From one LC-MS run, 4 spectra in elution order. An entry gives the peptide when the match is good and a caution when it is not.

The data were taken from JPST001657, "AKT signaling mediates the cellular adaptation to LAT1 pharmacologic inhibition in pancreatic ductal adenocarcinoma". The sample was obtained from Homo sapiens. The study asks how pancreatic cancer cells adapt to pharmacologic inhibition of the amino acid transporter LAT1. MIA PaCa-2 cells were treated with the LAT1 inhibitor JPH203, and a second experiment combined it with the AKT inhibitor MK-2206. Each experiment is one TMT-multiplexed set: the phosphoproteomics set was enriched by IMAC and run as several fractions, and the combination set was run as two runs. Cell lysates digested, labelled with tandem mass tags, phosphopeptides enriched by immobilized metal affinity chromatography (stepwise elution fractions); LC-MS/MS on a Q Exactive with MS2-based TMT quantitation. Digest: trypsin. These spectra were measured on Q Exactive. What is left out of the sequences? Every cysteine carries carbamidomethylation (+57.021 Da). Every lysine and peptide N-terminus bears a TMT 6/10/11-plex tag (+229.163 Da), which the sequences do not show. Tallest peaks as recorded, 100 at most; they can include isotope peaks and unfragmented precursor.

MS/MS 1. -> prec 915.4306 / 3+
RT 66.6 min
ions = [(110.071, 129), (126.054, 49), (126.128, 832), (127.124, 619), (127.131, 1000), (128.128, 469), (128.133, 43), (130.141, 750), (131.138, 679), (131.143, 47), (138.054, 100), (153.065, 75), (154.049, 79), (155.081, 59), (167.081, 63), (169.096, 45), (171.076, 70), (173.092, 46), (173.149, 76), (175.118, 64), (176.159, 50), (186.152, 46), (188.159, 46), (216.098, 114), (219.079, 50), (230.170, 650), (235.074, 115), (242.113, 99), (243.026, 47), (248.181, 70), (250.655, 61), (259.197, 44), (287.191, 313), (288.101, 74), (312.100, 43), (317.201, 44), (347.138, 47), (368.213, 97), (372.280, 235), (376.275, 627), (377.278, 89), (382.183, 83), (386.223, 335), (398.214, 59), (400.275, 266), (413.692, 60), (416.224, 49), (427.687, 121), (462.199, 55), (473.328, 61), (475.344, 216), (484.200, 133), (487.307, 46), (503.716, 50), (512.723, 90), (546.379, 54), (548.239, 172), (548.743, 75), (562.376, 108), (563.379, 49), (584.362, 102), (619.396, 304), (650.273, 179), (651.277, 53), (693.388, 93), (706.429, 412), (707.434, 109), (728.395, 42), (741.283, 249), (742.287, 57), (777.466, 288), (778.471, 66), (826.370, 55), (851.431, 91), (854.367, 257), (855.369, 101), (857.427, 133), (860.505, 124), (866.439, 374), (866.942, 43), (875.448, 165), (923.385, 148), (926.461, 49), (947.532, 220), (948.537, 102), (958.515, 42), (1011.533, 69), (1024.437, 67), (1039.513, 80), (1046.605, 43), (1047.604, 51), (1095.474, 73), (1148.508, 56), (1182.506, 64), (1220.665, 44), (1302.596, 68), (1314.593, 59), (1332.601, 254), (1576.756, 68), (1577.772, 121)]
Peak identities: 376.28 [y1+ +K] | 475.34 [y2+ +V] | 562.38 [y3+ +S] | 619.40 [y4+ +G] | 706.43 [y5+ +S] | 777.47 [y6+ +A] | 1011.53 [y8+ +SM[Oxidation]] | 317.20 [b1+ +S] | 484.20 [b2+ +S[Phospho]] | 741.28 [b4+ +PC] | 854.37 [b5+ +L] | 860.51 [y7-CH4SO+] | 947.53 [y8-CH4SO+] | 1046.61 [y9-CH4SO+] | 1220.67 [y11-CH4SO+] | 386.22 [b2-H3PO4+] | 923.39 [b6-H2O+] | 1024.44 [b7-H2O+] | 1095.47 [b8-H2O+] | 1182.51 [b9-H2O+] | 826.37 [a5+] | 216.10 [int(ASG)] | 347.14 [int(SQM)] | 462.20 [int(CLST)] | 230.17 [cleaved tag] | 126.13 [reporter ion] | 127.12 [reporter ion] | 127.13 [reporter ion] | 128.13 [reporter ion] | 128.13 [reporter ion] | 130.14 [reporter ion] | 131.14 [reporter ion] | 131.14 [reporter ion] | 377.28 [y1+ isotope] | 563.38 [y3+ isotope] | 707.43 [y5+ isotope] | 742.29 [b4+ isotope] | 778.47 [y6+ isotope] | 855.37 [b5+ isotope] | 948.54 [y8-CH4SO+ isotope] | 1047.60 [y9-CH4SO+ isotope]
Putative peptide: SS[Phospho]PCLSTASQMSSVSM[Oxidation]ASGSVK with an M+1 precursor
Confidence: very likely
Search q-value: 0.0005 | Residues whose order the peaks leave open: P3-C4, S6-V14, S15-M16

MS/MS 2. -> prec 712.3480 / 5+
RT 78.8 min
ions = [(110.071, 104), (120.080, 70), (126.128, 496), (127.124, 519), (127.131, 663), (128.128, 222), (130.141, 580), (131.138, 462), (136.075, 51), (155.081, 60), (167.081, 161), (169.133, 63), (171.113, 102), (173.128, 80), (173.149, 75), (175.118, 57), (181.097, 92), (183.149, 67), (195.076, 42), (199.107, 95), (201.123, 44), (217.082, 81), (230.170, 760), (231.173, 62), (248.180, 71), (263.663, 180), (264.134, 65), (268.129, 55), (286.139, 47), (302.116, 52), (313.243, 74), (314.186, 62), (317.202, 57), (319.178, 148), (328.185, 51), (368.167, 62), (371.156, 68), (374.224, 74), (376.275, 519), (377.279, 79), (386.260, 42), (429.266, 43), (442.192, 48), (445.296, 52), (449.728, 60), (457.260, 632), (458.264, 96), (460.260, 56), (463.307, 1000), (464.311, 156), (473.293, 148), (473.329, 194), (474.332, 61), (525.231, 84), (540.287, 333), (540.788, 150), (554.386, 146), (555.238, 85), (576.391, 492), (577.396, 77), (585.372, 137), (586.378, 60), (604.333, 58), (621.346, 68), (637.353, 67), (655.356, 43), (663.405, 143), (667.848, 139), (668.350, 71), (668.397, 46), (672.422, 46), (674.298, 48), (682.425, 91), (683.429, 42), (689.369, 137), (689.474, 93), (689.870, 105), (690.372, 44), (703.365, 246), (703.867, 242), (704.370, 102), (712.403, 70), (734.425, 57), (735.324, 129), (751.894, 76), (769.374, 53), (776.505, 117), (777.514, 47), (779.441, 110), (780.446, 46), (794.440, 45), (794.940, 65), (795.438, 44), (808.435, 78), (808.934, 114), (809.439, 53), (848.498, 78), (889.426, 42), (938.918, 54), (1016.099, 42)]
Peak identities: 376.28 [y1+ +K] | 463.31 [y2+ +S] | 576.39 [y3+ +L] | 689.47 [y4+ +L] | 776.51 [y5+ +S] | 317.20 [b1+ +S] | 374.22 [b2+ +G] | 555.24 [b3+ +T[Phospho]] | 445.30 [y2-H2O+] | 457.26 [b3-H3PO4+] | 655.36 [b5-H3PO4+] | 735.32 [b5-H2O+] | 268.13 [int(PTS-H2O)] | 286.14 [int(PTS)] | 442.19 [int(PTQD)] | 604.33 [int(MDK)] | 230.17 [cleaved tag] | 126.13 [reporter ion] | 127.12 [reporter ion] | 127.13 [reporter ion] | 128.13 [reporter ion] | 130.14 [reporter ion] | 131.14 [reporter ion] | 231.17 [cleaved tag isotope] | 377.28 [y1+ isotope] | 458.26 [b3-H3PO4+ isotope] | 464.31 [y2+ isotope] | 577.40 [y3+ isotope] | 777.51 [y5+ isotope]
Putative peptide: SGT[Phospho]PTQDEMMDKPTSSSVDTM[Oxidation]SLLSK with an M+1 precursor
Confidence: long shot
Lower-ranked matches: SGT[Phospho]PTQDEM[Oxidation]MDKPTSSSVDTMSLLSK with an M+1 precursor, long shot; SGT[Phospho]PTQDEMM[Oxidation]DKPTSSSVDTMSLLSK with an M+1 precursor, long shot

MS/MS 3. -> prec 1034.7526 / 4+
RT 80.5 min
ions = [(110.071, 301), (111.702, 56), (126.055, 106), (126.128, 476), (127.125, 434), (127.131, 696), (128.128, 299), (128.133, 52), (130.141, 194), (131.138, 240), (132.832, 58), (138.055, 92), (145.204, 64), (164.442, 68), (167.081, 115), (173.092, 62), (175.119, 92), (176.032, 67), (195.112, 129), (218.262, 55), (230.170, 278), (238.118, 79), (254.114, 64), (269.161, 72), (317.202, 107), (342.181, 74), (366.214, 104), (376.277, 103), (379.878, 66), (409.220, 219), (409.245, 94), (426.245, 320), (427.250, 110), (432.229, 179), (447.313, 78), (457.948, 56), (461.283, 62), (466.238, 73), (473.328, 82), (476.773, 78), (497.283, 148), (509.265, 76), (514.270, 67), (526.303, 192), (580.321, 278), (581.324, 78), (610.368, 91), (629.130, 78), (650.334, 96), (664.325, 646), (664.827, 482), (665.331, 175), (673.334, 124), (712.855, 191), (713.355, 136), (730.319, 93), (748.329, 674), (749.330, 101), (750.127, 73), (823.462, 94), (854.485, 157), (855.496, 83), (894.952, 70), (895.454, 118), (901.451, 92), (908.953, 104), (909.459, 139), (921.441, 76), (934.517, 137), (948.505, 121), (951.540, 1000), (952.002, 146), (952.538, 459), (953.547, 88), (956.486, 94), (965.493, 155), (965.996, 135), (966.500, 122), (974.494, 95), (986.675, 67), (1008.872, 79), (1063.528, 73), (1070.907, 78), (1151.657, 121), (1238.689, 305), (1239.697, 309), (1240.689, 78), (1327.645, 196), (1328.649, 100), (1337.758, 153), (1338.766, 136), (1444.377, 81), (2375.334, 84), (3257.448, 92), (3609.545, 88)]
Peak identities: 175.12 [y1+ +R] | 426.25 [y4+ +PPG] | 497.28 [y5+ +A] | 610.37 [y6+ +I] | 854.49 [y8+ +PF] | 951.54 [y9+ +P] | 1151.66 [y11+ +SL] | 1238.69 [y12+ +S] | 1337.76 [y13+ +V] | 317.20 [b1+ +S] | 432.23 [b2+ +D] | 748.33 [b5+ +NSD] | 509.27 [b7++ +IR] | 409.22 [y4-NH3+] | 934.52 [y9-NH3+] | 730.32 [b5-H2O+] | 1327.65 [b11-H3PO4+] | 664.33 [b11-H3PO4++] | 712.86 [b12-H3PO4++] | 908.95 [b16-H3PO4++] | 965.49 [b17-H3PO4++] | 195.11 [int(PP)] | 342.18 [int(PPF)] | 409.25 [int(PPTL)] | 526.30 [int(PPFIA)] | 110.07 [immonium H] | 230.17 [cleaved tag] | 126.13 [reporter ion] | 127.13 [reporter ion] | 127.13 [reporter ion] | 128.13 [reporter ion] | 128.13 [reporter ion] | 130.14 [reporter ion] | 131.14 [reporter ion] | 427.25 [y4+ isotope] | 664.83 [b11-H3PO4++ isotope] | 665.33 [b11-H3PO4++ 2nd isotope] | 713.36 [b12-H3PO4++ isotope] | 749.33 [b5+ isotope] | 855.50 [y8+ isotope] | 909.46 [b16-H3PO4++ isotope] | 952.54 [y9+ isotope] | 953.55 [y9+ 2nd isotope] | 966.00 [b17-H3PO4++ isotope] | 966.50 [b17-H3PO4++ 2nd isotope] | 1239.70 [y12+ isotope] | 1328.65 [b11-H3PO4+ isotope] | 1338.77 [y13+ isotope]
Putative peptide: SDNSDIRPSGS[Phospho]PPPPTLPAS[Phospho]PSNHVSSLPPFIAPPGR with an M+1 precursor
Confidence: toss-up
Lower-ranked matches: SDNSDIRPSGS[Phospho]PPPPTLPASPS[Phospho]NHVSSLPPFIAPPGR with an M+1 precursor, long shot; SDNSDIRPS[Phospho]GSPPPPTLPAS[Phospho]PSNHVSSLPPFIAPPGR with an M+1 precursor, long shot

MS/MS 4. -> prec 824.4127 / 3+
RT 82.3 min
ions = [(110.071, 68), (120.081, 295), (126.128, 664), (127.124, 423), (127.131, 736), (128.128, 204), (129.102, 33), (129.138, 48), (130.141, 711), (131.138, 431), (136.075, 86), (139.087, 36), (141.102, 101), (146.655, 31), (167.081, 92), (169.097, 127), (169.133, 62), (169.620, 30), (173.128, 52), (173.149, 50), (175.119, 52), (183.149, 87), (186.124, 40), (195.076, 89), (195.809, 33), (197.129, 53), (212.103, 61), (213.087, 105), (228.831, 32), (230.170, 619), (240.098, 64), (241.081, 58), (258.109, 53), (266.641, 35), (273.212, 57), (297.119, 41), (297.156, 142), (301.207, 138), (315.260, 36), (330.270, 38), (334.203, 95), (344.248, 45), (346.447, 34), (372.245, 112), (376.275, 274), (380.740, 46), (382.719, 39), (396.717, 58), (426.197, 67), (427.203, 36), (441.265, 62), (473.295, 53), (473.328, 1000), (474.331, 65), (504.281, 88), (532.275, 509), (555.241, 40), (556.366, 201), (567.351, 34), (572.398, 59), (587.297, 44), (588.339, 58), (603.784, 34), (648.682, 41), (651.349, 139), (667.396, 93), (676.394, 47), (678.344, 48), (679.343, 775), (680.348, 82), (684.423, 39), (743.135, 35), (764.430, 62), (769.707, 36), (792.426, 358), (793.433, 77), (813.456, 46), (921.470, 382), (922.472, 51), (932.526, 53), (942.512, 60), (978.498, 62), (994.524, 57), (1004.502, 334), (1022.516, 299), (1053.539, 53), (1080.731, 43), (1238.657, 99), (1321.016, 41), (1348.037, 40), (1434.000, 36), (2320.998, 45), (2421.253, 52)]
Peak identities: 376.28 [y1+ +K] | 473.33 [y2+ +P] | 301.21 [b1+ +A] | 372.25 [b2+ +A] | 532.28 [b3+ +C] | 679.34 [b4+ +F] | 792.43 [b5+ +L] | 921.47 [b6+ +E] | 1022.52 [b7+ +T] | 556.37 [y3-H3PO4+] | 684.42 [y4-H3PO4+] | 942.51 [y6-H3PO4+] | 1238.66 [y9-H3PO4+] | 1004.50 [b7-H2O+] | 273.21 [a1+] | 344.25 [a2+] | 504.28 [a3+] | 651.35 [a4+] | 764.43 [a5+] | 994.52 [a7+] | 141.10 [int(PA-CO)] | 169.10 [int(PA)] | 240.10 [int(QE-H2O)] | 258.11 [int(QE)] | 297.16 [int(PAQ)] | 426.20 [int(PAQE)] | 555.24 [int(PAQEE)] | 120.08 [immonium F] | 230.17 [cleaved tag] | 126.13 [reporter ion] | 127.12 [reporter ion] | 127.13 [reporter ion] | 128.13 [reporter ion] | 129.14 [reporter ion] | 130.14 [reporter ion] | 131.14 [reporter ion] | 427.20 [int(PAQE) isotope] | 474.33 [y2+ isotope] | 680.35 [b4+ isotope] | 793.43 [b5+ isotope] | 922.47 [b6+ isotope]
Putative peptide: AACFLETLPAQEEQT[Phospho]PK
Confidence: near certain
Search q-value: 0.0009 | Cleavage: one end was not made by the enzyme | Residues whose order the peaks leave open: L8-T15